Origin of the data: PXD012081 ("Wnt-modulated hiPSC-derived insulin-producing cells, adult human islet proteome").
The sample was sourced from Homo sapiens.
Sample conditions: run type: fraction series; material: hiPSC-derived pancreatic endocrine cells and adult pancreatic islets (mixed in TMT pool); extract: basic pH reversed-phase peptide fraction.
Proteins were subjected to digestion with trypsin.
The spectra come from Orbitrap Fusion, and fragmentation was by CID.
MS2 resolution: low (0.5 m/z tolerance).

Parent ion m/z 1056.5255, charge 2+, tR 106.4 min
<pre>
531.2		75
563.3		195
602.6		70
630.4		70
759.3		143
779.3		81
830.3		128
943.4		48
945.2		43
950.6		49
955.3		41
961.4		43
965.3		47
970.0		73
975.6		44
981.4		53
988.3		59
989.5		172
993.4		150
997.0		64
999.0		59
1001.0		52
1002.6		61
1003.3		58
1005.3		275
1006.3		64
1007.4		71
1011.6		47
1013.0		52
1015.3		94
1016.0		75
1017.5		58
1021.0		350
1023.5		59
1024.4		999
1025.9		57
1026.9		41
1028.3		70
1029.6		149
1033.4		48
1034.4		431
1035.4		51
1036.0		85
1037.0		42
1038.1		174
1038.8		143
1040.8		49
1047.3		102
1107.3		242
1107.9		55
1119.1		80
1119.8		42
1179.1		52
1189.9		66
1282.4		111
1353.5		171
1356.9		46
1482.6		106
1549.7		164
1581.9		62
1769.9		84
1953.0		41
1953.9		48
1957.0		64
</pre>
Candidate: (tmt)-LSTVEAYNPETDTWTR - 99%
Elemental formula: C90[13C]4H143N22[15N]O32
Monoisotopic mass: 2111.0374 Da
Error: -0.5 ppm
Matched intensity: 33%
Bonds covered: 9 of 15
Protein: Kelch-like protein 18 (KLHL18, O94889)
Measured neutral mass: 2111.036 Da
Residues the ladder does not order: S2-T3, P9-E10, T11-D12, T13-R16
Fragment ions:
- 563.3: y4
- 779.3: y6
- 1005.3: y8
- 1282.4: y10
- 1353.5: y11
- 1482.6: y12
- 1769.9: y15
- 531.2: b3
- 630.4: b4
- 759.3: b5
- 830.3: b6
- 993.4: b7
- 1107.3: b8
- 1549.7: b12
- 988.3: y8-NH3
- 975.6: b7-H2O
- 965.3: a7
- 1047.3: parent-H2O++
- 1006.3: y8 isotope